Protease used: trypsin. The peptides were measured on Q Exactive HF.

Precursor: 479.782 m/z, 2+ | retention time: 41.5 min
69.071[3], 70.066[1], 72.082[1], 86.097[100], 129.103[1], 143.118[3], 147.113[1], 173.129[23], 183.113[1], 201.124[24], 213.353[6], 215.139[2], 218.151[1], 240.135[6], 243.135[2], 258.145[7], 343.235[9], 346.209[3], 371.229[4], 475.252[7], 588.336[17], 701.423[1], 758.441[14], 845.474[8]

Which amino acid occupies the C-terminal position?
Lysine, symbol K.

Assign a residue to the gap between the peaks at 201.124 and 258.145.
Difference 57.021, in line with glycine (G) (residue mass 57.021).

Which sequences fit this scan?
* ISGIIEQAK [99%]

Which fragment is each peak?
147.113 = y1, 218.151 = y2, 346.209 = y3, 475.252 = y4, 588.336 = y5, 701.423 = y6, 758.441 = y7, 845.474 = y8, 201.124 = b2, 258.145 = b3, 371.229 = b4, 129.103 = y1-H2O, 183.113 = b2-H2O, 240.135 = b3-H2O, 173.129 = a2, 343.235 = a4, 215.139 = internal-IE-CO, 243.135 = internal-IE, 86.097 = immonium L/I